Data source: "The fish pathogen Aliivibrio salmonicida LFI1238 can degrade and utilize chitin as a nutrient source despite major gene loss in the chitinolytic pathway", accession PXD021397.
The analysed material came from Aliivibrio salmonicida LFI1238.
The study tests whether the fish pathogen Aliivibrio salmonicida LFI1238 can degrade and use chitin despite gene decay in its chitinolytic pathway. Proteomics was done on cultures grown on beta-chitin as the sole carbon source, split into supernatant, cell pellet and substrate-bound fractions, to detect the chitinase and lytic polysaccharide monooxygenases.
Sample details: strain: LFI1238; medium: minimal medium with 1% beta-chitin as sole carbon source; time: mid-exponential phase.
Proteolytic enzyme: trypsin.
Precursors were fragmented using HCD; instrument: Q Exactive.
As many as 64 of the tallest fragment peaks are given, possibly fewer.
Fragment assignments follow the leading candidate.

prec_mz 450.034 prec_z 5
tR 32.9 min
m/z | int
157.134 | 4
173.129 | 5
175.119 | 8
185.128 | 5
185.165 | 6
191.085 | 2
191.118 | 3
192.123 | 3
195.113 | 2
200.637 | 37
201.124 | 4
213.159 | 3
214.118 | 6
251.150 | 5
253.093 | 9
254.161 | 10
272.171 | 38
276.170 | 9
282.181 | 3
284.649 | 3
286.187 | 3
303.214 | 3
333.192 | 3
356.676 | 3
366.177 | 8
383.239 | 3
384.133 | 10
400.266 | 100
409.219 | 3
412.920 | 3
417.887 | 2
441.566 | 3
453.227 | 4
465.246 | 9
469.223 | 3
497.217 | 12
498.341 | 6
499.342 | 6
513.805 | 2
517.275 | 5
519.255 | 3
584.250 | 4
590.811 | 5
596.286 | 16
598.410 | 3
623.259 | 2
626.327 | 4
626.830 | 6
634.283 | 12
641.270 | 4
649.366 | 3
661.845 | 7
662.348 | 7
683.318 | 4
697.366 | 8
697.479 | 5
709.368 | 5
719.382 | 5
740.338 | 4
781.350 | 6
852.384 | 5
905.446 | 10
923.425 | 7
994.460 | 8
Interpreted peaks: 303.214: y2, 400.266: y3, 200.637: y3^2, 719.382: y6, 905.446: y8, 453.227: y8^2, 517.275: y9^2, 590.811: y10^2, 626.327: y11^2, 417.887: y11^3, 661.845: y12^2, 441.566: y12^3, 697.366: y13^2, 465.246: y13^3, 641.270: b6, 740.338: b7, 286.187: y2-NH3, 383.239: y3-NH3, 192.123: y3-NH3^2, 623.259: b6-H2O, 662.348: b13-H2O^2, 157.134: int(IA-CO), 185.128: int(IA), 185.165: int(LV-CO), 213.159: int(LV), 214.118: int(AAA), 251.150: int(HL), 253.093: int(DH), 254.161: int(PR), 276.170: int(FK), 333.192: int(FKG), 366.177: int(DHL), 384.133: int(MDH), 497.217: int(MDHL), 626.830: y11^2+i
Sequence: GSMDHLVIAAAFKGEGFDPRK (0.99)
PTMs: none | Elemental formula: C100H156N28O29S | Calculated monoisotopic mass: 2245.1314 Da | Backbone bonds with an ion: 11 of 20 | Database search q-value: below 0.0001 | Protein match: Exported protein (VSAL_I2192, B6EIK7) | Location: 165-185 | Taxon: Aliivibrio salmonicida | Neutral mass: 2245.134 Da | Residues the ladder does not order: G1-L6, G14-E15, G16-D18, R20-K21